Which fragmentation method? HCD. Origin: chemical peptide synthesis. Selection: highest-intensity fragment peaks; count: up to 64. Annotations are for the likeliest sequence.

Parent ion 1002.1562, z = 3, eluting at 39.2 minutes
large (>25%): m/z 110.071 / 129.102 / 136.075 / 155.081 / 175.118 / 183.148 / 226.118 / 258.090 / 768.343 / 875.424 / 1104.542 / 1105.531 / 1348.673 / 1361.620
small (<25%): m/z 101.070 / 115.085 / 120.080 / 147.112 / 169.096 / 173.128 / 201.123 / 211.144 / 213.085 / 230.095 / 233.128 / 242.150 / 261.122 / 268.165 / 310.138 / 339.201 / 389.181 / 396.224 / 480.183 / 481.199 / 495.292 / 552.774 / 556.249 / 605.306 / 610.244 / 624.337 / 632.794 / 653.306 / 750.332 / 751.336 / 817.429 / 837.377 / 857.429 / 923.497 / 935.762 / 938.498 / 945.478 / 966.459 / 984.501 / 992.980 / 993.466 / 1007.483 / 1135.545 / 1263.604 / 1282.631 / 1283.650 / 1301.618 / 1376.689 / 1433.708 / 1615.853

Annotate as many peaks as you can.
y1 +K 147.112; y4 +SSC(cam) 481.199; y5 +E 610.244; y7 +QV 837.377; y9 +GL 1007.483; y10 +P 1104.542; y10 2+ 552.774; y11 2+ +C(cam) 632.794; y12 +P 1361.620; b2 +SI 201.123; b8 875.424; b10 +PY 1135.545; b11 +Q 1263.604; b12 +L 1376.689; b13 +G 1433.708; y1-H2O 129.102; a2 173.128; int LGP 268.165; int PYQ 389.181; int QLGP 396.224; int PGLQV 495.292; int PGLQVE 624.337; int PC(cam)PGLQ 653.306; Q immonium 101.070; Y immonium 136.075

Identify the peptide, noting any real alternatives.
{"SIEQRSSSPYQLGPLPC(cam)PGLQVESSC(cam)K": 0.99}

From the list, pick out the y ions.
y1, y4, y5, y7, y9, y10, y11 and y12.

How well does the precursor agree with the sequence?
The mass error is +1.3 ppm, as the calculated m/z is 1002.1549.

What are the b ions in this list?
b2, b8, b10, b11, b12 and b13.